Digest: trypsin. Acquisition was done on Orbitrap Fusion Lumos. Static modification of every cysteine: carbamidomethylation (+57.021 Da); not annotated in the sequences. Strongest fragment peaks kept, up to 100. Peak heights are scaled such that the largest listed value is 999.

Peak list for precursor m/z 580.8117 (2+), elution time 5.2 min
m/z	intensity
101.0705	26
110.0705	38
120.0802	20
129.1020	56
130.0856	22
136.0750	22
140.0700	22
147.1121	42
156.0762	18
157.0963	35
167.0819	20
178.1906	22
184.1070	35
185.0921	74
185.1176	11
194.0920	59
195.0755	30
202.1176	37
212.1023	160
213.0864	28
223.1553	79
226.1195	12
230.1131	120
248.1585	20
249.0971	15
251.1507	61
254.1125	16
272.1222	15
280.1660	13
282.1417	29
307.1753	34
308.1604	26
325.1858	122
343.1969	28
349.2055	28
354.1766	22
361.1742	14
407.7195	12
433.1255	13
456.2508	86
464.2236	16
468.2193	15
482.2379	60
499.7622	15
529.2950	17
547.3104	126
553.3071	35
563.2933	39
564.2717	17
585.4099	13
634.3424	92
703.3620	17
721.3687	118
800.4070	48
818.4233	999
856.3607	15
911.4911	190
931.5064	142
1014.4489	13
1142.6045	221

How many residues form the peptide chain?
It contains 11 residues.

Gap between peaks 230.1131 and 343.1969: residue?
The distance between the peaks is 113.0838, which fits the residue mass of leucine or isoleucine (L/I), 113.0841.

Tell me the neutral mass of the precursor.
The m/z less the proton mass (1.00728), all multiplied by 2, is 1159.609 Da.

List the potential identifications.
1. QTLPSSPTTTK (confidence 99%)

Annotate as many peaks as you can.
a_1 = 101.0705, y_1-H2O = 129.1020, y_1-NH3 = 130.0856, y_1 = 147.1121, PS-CO internal = 157.0963, PS-H2O internal = 167.0819, PS internal = 185.0921, a_2 = 202.1176, b_2-H2O = 212.1023, b_2-NH3 = 213.0864, b_2 = 230.1131, y_2 = 248.1585, PSS-H2O internal = 254.1125, PSS internal = 272.1222, b_3-H2O = 325.1858, b_3 = 343.1969, y_3 = 349.2055, y_5-H2O = 529.2950, y_5 = 547.3104, y_6 = 634.3424, y_7-H2O = 703.3620, y_7 = 721.3687, y_8-H2O = 800.4070, y_8 = 818.4233, y_9 = 931.5064

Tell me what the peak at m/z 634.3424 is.
For m/z 634.3424, the assignment is y_6: the last 6 residues (SPTTTK), charge 1+.

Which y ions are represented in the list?
y1, y2, y3, y5, y6, y7, y8 and y9.

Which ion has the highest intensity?
The signal at m/z 818.4233 is annotated y_8: the last 8 residues (PSSPTTTK), charge 1+.